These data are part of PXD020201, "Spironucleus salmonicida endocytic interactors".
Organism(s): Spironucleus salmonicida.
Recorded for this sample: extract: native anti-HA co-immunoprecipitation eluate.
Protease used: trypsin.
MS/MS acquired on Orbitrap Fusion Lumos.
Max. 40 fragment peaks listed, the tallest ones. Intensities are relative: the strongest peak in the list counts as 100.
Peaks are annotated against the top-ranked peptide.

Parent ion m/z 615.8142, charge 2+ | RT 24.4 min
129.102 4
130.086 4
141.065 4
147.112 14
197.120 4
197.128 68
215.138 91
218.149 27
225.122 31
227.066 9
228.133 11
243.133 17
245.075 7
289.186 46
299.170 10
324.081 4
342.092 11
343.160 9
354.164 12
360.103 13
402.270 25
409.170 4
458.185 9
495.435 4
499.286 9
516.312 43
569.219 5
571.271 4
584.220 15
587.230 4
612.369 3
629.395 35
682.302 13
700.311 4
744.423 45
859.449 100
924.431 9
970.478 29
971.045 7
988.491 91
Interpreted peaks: 129.102 y1-H2O | 130.086 y1-NH3 | 147.112 y1 | 215.138 a2 | 218.149 y2 | 225.122 b2-H2O | 227.066 ED-H2O internal | 228.133 LN internal | 243.133 b2 | 245.075 ED internal | 289.186 y3 | 299.170 NLA internal | 342.092 EDD-H2O internal | 343.160 DLN internal | 354.164 b3-H2O | 360.103 EDD internal | 402.270 y4 | 458.185 DDLN internal | 499.286 y5-NH3 | 516.312 y5 | 584.220 b5-H2O | 612.369 y6-NH3 | 629.395 y6 | 744.423 y7 | 859.449 y8 | 924.431 b8-H2O | 970.478 y9-H2O | 988.491 y9
Top hit: ELEDDLNLAAK (prob. 0.99)
Mods: none
Formula: C52H87N13O21
Calculated mass: 1229.6139 Da
Backbone bonds with an ion: 9 of 10
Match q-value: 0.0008
Organism: Spironucleus salmonicida
Observed mass: 1229.614 Da